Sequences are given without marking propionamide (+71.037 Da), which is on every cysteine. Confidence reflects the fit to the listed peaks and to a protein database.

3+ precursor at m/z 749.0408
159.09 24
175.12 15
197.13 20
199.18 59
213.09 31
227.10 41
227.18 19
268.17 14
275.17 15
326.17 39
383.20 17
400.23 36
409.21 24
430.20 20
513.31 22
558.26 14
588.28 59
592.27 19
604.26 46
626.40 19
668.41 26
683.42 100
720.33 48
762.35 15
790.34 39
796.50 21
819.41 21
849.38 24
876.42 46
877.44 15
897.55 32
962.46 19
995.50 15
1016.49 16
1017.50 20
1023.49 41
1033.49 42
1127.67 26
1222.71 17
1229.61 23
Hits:
  LLPDIYDWPVALENW(+15.99)EQK (confidence 0.40)
  anything else (confidence 0.60)
Identified fragments: [(159.09, "imm. W"), (199.18, "a2"), (227.18, "b2"), (268.17, "PVA internal"), (275.17, "y2"), (326.17, "LPD internal"), (588.28, "y4-18"), (604.26, "PDIYD internal"), (720.33, "y5"), (790.34, "PDIYDW internal"), (849.38, "y6"), (962.46, "y7"), (1016.49, "b8"), (1017.50, "b8 isotope"), (1033.49, "y8"), (1229.61, "y10")]

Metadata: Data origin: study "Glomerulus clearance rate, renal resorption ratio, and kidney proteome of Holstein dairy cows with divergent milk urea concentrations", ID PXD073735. The analysed material came from Bos taurus. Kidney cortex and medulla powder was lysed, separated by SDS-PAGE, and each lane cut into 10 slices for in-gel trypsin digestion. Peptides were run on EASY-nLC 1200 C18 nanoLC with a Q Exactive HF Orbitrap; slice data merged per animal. Sample details: strain: German Holstein; material: kidney cortex and medulla; medium: total mixed ration, 15% crude protein. Peptides were generated by digestion with trypsin. The mass spectrometer used for acquisition was Q Exactive HF.